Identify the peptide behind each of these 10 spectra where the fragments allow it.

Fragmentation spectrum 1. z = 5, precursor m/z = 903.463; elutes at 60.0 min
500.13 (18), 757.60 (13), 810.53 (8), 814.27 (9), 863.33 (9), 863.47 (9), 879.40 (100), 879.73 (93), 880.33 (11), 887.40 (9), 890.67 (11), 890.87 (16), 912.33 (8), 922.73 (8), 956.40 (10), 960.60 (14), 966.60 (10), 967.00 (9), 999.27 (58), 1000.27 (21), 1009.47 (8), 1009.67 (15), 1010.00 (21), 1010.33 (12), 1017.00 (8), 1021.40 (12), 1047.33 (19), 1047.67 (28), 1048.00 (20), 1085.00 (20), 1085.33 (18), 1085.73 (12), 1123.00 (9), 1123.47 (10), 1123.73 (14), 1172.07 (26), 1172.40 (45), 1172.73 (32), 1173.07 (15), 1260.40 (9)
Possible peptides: not identified

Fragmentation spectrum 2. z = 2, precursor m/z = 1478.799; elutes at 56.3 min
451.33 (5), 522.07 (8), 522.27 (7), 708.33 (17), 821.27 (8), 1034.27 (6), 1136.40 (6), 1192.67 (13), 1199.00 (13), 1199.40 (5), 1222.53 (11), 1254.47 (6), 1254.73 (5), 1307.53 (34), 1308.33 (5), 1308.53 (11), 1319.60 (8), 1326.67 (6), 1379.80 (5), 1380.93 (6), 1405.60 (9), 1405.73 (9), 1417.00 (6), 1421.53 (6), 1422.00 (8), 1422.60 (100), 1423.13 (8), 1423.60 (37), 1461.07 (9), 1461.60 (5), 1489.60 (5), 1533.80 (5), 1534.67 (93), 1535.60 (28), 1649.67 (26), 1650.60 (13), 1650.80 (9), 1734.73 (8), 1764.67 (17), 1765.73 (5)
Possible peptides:
1. NGFIQSLK(tmtpro)DDPSQSTNVLGEAK(tmtpro): very strong, 99%
Species: Staphylococcus aureus
Assigned peaks:
451.33 5 y1
522.07 8 y2
522.27 7 ?
708.33 17 y4
821.27 8 y5
1034.27 6 y7
1136.40 6 ?
1192.67 13 b8
1199.00 13 y17²⁺
1199.40 5 ?
1222.53 11 y9
1254.47 6 ?
1254.73 5 ?
1307.53 34 b9
1308.33 5 ?
1308.53 11 ?
1319.60 8 y19²⁺
1326.67 6 ?
1379.80 5 ?
1380.93 6 ?
1405.60 9 ?
1405.73 9 b10-NH3
1417.00 6 ?
1421.53 6 ?
1422.00 8 y21²⁺
1422.60 100 b10
1423.13 8 ?
1423.60 37 ?
1461.07 9 ?
1461.60 5 ?
1489.60 5 ?
1533.80 5 ?
1534.67 93 y12
1535.60 28 y12 isotope
1649.67 26 y13
1650.60 13 y13 isotope
1650.80 9 ?
1734.73 8 b13
1764.67 17 y14
1765.73 5 y14 isotope

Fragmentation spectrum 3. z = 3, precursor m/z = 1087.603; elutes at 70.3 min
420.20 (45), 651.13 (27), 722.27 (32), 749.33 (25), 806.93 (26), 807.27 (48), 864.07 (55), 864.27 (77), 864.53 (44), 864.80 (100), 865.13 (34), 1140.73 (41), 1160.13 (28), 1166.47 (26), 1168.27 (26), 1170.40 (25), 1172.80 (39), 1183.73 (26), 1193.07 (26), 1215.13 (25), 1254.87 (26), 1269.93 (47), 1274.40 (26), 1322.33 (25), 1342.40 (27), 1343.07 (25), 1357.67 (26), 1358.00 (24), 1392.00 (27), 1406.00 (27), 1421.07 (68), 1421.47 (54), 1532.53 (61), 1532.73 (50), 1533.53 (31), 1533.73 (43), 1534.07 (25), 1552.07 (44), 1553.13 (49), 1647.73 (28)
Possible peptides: no reliable match

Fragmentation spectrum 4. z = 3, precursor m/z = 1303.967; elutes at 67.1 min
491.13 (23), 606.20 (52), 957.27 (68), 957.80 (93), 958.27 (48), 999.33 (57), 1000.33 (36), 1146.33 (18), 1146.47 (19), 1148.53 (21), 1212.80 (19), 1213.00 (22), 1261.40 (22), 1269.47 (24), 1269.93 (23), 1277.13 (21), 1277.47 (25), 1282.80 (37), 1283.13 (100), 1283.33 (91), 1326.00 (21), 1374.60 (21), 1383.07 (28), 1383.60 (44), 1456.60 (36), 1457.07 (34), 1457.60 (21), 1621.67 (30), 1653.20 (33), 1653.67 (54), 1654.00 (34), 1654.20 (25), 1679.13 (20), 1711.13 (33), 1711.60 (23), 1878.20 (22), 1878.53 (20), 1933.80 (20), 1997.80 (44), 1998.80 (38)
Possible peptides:
1. (tmtpro)-ADN(deam)NFNK(tmtpro)EQQNAFYEILN(deam)M(ox)PNLNEEQR: very weak, 25%
2. (tmtpro)-ADN(deam)NFNK(tmtpro)EQQN(deam)AFYEILNM(ox)PNLNEEQR: very weak, 15%
3. (tmtpro)-ADNNFNK(tmtpro)EQQN(deam)AFYEILN(deam)M(ox)PNLNEEQR: very weak, 10%
4. other: weak, 50%
Positional isomers that this scan does not fully resolve.
Assigned peaks for the first candidate:
491.13 23 b2
606.20 52 b3
957.27 68 b11²⁺
957.80 93 ?
958.27 48 ?
999.33 57 y8 or y16²⁺
1000.33 36 ?
1146.33 18 ?
1146.47 19 y9
1148.53 21 ?
1212.80 19 ?
1213.00 22 ?
1261.40 22 y10
1269.47 24 ?
1269.93 23 ?
1277.13 21 ?
1277.47 25 ?
1282.80 37 ?
1283.13 100 ?
1283.33 91 ?
1326.00 21 ?
1374.60 21 y11
1383.07 28 b18²⁺
1383.60 44 ?
1456.60 36 b19²⁺
1457.07 34 ?
1457.60 21 ?
1621.67 30 ?
1653.20 33 y24²⁺
1653.67 54 b9-NH3
1654.00 34 ?
1654.20 25 ?
1679.13 20 ?
1711.13 33 ?
1711.60 23 ?
1878.20 22 ?
1878.53 20 ?
1933.80 20 ?
1997.80 44 y16
1998.80 38 y16 isotope

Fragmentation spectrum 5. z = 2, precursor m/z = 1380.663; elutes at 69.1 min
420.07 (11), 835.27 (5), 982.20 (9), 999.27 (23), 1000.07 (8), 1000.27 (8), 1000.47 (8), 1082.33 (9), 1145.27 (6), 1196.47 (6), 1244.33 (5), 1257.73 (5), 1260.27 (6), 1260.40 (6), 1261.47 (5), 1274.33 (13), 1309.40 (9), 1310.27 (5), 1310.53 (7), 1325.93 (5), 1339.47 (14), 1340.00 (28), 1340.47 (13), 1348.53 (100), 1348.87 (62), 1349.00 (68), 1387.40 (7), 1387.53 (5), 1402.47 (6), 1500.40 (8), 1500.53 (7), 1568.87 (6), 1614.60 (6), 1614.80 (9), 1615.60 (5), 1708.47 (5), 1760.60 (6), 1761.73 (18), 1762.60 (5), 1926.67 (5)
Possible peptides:
1. (tmtpro)-DQ(deam)QSAFYEILNM(ox)PNLNEEQR: weak, 45%
2. (tmtpro)-DQQ(deam)SAFYEILNM(ox)PNLNEEQR: weak, 40%
3. other: very weak, 15%
Positional isomers that this scan does not fully resolve.
Species: Staphylococcus aureus
Assigned peaks for the first candidate:
420.07 11 b1
835.27 5 b5
982.20 9 b6
999.27 23 y8
1000.07 8 ?
1000.27 8 ?
1000.47 8 ?
1082.33 9 ?
1145.27 6 b7
1196.47 6 ?
1244.33 5 ?
1257.73 5 ?
1260.27 6 y10
1260.40 6 ?
1261.47 5 ?
1274.33 13 b8
1309.40 9 ?
1310.27 5 ?
1310.53 7 ?
1325.93 5 ?
1339.47 14 ?
1340.00 28 ?
1340.47 13 ?
1348.53 100 ?
1348.87 62 ?
1349.00 68 ?
1387.40 7 b9
1387.53 5 ?
1402.47 6 ?
1500.40 8 b10
1500.53 7 ?
1568.87 6 ?
1614.60 6 ?
1614.80 9 b11
1615.60 5 ?
1708.47 5 ?
1760.60 6 y14-H2O
1761.73 18 b12
1762.60 5 b12 isotope
1926.67 5 ?

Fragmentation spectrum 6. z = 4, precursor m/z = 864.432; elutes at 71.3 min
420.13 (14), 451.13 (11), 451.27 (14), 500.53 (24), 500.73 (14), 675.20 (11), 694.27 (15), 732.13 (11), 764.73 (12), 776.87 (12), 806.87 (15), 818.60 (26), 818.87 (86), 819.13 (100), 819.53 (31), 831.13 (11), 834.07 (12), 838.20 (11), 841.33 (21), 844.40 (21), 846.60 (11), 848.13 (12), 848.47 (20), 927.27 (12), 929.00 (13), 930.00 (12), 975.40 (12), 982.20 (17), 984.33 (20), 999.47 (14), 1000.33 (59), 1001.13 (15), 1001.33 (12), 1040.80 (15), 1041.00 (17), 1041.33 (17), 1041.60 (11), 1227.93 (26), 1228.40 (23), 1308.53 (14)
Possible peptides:
1. (tmtpro)-FN(deam)K(tmtpro)DQQSAFYEILNM(ox)PN(deam)LNEEQR: very weak, 25%
2. (tmtpro)-FNK(tmtpro)DQQ(deam)SAFYEILNM(ox)PN(deam)LNEEQR: very weak, 15%
3. (tmtpro)-FNK(tmtpro)DQ(deam)QSAFYEILNM(ox)PN(deam)LNEEQR: very weak, 15%
4. other: weak, 45%
Positional isomers that this scan does not fully resolve.
Assigned peaks for the first candidate:
420.13 14 ?
451.13 11 ?
451.27 14 ?
500.53 24 b3²⁺
500.73 14 ?
675.20 11 y5
694.27 15 ?
732.13 11 ?
764.73 12 ?
776.87 12 ?
806.87 15 ?
818.60 26 ?
818.87 86 ?
819.13 100 ?
819.53 31 ?
831.13 11 ?
834.07 12 ?
838.20 11 ?
841.33 21 ?
844.40 21 ?
846.60 11 ?
848.13 12 ?
848.47 20 ?
927.27 12 ?
929.00 13 ?
930.00 12 ?
975.40 12 ?
982.20 17 ?
984.33 20 ?
999.47 14 y16²⁺ or b3
1000.33 59 y8
1001.13 15 ?
1001.33 12 ?
1040.80 15 ?
1041.00 17 b12²⁺
1041.33 17 ?
1041.60 11 ?
1227.93 26 ?
1228.40 23 b15²⁺ or y20²⁺
1308.53 14 ?

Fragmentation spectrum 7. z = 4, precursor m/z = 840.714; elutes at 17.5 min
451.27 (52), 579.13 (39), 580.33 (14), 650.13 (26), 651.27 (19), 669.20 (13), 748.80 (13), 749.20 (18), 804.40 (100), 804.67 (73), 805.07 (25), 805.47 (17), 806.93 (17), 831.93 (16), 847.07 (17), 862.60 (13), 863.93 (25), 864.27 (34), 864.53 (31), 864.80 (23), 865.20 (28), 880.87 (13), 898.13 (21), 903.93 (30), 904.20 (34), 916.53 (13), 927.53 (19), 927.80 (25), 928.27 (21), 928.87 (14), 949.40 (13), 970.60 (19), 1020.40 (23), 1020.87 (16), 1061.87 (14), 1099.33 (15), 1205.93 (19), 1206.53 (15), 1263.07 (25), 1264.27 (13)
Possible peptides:
1. (tmtpro)-N(deam)GFIQSLK(tmtpro)DDPSQSANVLGEAQK(tmtpro): weak, 60%
2. (tmtpro)-NGFIQSLK(tmtpro)DDPSQSANVLGEAQK(tmtpro) picked at isotope +1: very weak, 15%
3. (tmtpro)-NGFIQ(deam)SLK(tmtpro)DDPSQSANVLGEAQK(tmtpro): very weak, 5%
4. (tmtpro)-NGFIQSLK(tmtpro)DDPSQ(deam)SANVLGEAQK(tmtpro): very weak, 5%
Species: Staphylococcus aureus
Assigned peaks for the first candidate:
451.27 52 y1
579.13 39 y2
580.33 14 ?
650.13 26 y3
651.27 19 ?
669.20 13 ?
748.80 13 ?
749.20 18 b8²⁺
804.40 100 ?
804.67 73 ?
805.07 25 ?
805.47 17 ?
806.93 17 b9²⁺
831.93 16 ?
847.07 17 ?
862.60 13 ?
863.93 25 ?
864.27 34 b10²⁺
864.53 31 ?
864.80 23 ?
865.20 28 ?
880.87 13 ?
898.13 21 ?
903.93 30 b11-H2O²⁺
904.20 34 ?
916.53 13 ?
927.53 19 ?
927.80 25 ?
928.27 21 ?
928.87 14 ?
949.40 13 y6
970.60 19 ?
1020.40 23 b13²⁺
1020.87 16 ?
1061.87 14 ?
1099.33 15 b15²⁺
1205.93 19 b17²⁺
1206.53 15 ?
1263.07 25 b18²⁺
1264.27 13 ?

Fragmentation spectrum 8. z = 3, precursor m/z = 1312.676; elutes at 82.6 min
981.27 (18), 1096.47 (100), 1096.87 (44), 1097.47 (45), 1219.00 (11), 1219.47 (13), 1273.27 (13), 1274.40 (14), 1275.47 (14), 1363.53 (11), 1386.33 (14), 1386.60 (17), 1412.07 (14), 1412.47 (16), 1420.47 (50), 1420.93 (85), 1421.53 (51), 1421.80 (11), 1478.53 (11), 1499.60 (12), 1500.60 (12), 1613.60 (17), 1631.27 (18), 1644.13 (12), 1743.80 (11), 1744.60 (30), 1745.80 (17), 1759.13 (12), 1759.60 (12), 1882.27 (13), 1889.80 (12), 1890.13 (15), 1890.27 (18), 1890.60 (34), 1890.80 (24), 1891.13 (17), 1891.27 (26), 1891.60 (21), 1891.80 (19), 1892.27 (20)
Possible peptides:
1. (tmtpro)-DQQSAFYEILNMPNLNEEQRN(deam)GFIQSLK(tmtpro): moderate, 80%
2. other: very weak, 20%
Assigned peaks:
981.27 18 b6
1096.47 100 y7
1096.87 44 y16²⁺
1097.47 45 ?
1219.00 11 ?
1219.47 13 y18²⁺
1273.27 13 b8
1274.40 14 ?
1275.47 14 ?
1363.53 11 b20²⁺
1386.33 14 ?
1386.60 17 b9
1412.07 14 ?
1412.47 16 ?
1420.47 50 ?
1420.93 85 b21²⁺
1421.53 51 ?
1421.80 11 ?
1478.53 11 y22²⁺ or y10-NH3
1499.60 12 b10
1500.60 12 b10 isotope
1613.60 17 b11
1631.27 18 y25²⁺
1644.13 12 ?
1743.80 11 b27²⁺
1744.60 30 b12
1745.80 17 b12 isotope
1759.13 12 y27²⁺
1759.60 12 ?
1882.27 13 ?
1889.80 12 ?
1890.13 15 ?
1890.27 18 ?
1890.60 34 ?
1890.80 24 ?
1891.13 17 ?
1891.27 26 ?
1891.60 21 ?
1891.80 19 ?
1892.27 20 ?

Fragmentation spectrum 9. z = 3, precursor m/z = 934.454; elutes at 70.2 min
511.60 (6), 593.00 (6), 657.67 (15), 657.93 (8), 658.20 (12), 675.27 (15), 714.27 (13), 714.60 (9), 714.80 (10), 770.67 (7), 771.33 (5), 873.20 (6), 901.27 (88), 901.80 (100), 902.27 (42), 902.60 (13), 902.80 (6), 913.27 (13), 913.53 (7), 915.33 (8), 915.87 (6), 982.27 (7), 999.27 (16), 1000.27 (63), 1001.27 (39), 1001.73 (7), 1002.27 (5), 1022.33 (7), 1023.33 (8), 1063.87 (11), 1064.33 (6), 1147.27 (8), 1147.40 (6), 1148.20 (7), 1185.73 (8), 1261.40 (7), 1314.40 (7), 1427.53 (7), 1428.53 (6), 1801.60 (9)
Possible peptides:
1. (tmtpro)-EQQNAFYEILNM(ox)PN(deam)LNEEQR: moderate, 65%
2. (tmtpro)-EQQNAFYEILN(deam)M(ox)PNLNEEQR: very weak, 10%
3. other: very weak, 25%
Positional isomers that this scan does not fully resolve.
Assigned peaks for the first candidate:
511.60 6 b6²⁺
593.00 6 ?
657.67 15 b8²⁺
657.93 8 ?
658.20 12 y5-NH3
675.27 15 y5
714.27 13 b9²⁺
714.60 9 ?
714.80 10 ?
770.67 7 b10²⁺
771.33 5 ?
873.20 6 ?
901.27 88 ?
901.80 100 b12²⁺
902.27 42 ?
902.60 13 ?
902.80 6 ?
913.27 13 ?
913.53 7 ?
915.33 8 ?
915.87 6 ?
982.27 7 y8-H2O
999.27 16 y16²⁺
1000.27 63 y8
1001.27 39 y8 isotope
1001.73 7 ?
1002.27 5 ?
1022.33 7 b6
1023.33 8 ?
1063.87 11 b15²⁺
1064.33 6 ?
1147.27 8 y9
1147.40 6 ?
1148.20 7 ?
1185.73 8 b17²⁺
1261.40 7 y10
1314.40 7 b8
1427.53 7 b9
1428.53 6 b9 isotope
1801.60 9 b12

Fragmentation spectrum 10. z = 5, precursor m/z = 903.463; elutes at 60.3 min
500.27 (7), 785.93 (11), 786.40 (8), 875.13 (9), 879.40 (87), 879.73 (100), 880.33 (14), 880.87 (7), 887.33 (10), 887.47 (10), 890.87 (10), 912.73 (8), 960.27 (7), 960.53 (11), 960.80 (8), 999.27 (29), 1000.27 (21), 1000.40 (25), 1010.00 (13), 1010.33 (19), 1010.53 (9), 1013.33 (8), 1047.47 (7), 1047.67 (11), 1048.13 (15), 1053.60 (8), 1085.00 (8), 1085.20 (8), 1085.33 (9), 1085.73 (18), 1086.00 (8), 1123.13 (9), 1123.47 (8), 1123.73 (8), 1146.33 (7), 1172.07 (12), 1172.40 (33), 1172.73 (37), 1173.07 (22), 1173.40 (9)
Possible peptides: not identified

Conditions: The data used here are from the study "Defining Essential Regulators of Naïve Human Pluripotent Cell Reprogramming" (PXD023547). This one is from Homo sapiens. The study identifies regulators of human primed-to-naïve pluripotent stem cell reprogramming using a genome-wide CRISPR screen. The mass spectrometry part uses qPLEX-RIME to compare chromatin-bound interactors of the PRC1.3 subunit PCGF3 in primed cells, primed cells after 48 hours in 5i/L/A reprogramming medium, naïve cells and primed cells lacking PCGF3/5, multiplexed with TMT 16-plex. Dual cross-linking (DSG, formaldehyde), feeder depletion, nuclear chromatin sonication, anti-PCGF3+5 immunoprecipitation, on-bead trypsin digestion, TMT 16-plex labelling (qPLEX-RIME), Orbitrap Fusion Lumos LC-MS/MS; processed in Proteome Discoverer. Sample conditions: material: pluripotent stem cell chromatin; extract: anti-PCGF3+5 chromatin immunoprecipitation (RIME). The digest was prepared with trypsin. Instrument and fragmentation method: Orbitrap Fusion Lumos, CID. Fragment m/z values are accurate only to about 0.5.